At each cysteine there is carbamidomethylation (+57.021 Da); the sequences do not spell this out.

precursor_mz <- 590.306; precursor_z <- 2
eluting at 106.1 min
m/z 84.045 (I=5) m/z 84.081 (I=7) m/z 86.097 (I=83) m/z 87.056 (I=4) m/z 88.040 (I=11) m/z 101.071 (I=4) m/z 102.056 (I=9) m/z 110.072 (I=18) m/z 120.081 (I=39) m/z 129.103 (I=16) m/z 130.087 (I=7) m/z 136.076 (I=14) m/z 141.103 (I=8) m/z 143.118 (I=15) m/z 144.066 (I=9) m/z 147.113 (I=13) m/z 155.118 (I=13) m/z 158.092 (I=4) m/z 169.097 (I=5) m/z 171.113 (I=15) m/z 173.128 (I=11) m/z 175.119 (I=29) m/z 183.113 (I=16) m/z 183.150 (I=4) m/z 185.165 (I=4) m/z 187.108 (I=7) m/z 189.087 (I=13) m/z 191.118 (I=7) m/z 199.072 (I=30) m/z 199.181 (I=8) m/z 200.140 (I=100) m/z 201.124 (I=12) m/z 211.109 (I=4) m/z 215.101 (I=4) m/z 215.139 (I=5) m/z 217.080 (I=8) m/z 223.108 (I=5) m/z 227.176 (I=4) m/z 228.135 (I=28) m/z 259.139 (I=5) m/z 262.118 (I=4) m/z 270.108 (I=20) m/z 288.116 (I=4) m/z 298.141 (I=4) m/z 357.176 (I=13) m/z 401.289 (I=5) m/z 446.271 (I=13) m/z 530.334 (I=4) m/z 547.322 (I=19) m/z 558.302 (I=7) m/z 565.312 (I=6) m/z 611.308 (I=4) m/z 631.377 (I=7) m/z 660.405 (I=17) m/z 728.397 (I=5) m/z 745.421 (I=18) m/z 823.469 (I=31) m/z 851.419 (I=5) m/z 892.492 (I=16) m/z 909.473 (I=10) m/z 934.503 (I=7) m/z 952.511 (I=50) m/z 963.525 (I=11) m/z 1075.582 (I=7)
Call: DTAFNTELLR - high, 99%
PTMs: none | Calculated mass: 1178.5932 Da | Matched intensity: 36% | Bonds covered: 7 of 9 | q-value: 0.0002 | Organism: Caenorhabditis elegans | Measured neutral mass: 1178.597 Da | Order taken from the database: D1-T2
Peak identities: 84.05 Imm-E-H2O, 86.10 Imm-L/I, 87.06 Imm-N, 88.04 a1+, 102.06 Imm-E, 120.08 Imm-F, 158.09 y1-NH3+, 175.12 y1+, 189.09 a2+, 199.07 b2-H2O+, 217.08 b2+, 270.11 b3-H2O+, 288.12 b3+, 401.29 y3+, 530.33 y4+, 631.38 y5+, 728.40 y6-NH3+, 745.42 y6+, 892.49 y7+, 963.53 y8+
Probable co-eluting peptide: NIEYLTGLTR, 2+, precursor 590.32. Ions: 228.14 b2+, 357.18 b3+, 446.27 y4+, 547.32 y5+, 660.41 y6+, 823.47 y7+, 952.51 y8+

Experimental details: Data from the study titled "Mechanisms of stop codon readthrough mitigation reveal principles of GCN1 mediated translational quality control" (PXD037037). The study covers Caenorhabditis elegans and Homo sapiens. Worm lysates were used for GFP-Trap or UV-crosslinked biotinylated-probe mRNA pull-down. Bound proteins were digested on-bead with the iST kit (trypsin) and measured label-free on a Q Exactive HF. Digestion was done with trypsin. The mass spectrometer used was Q Exactive HF, with HCD as the fragmentation method.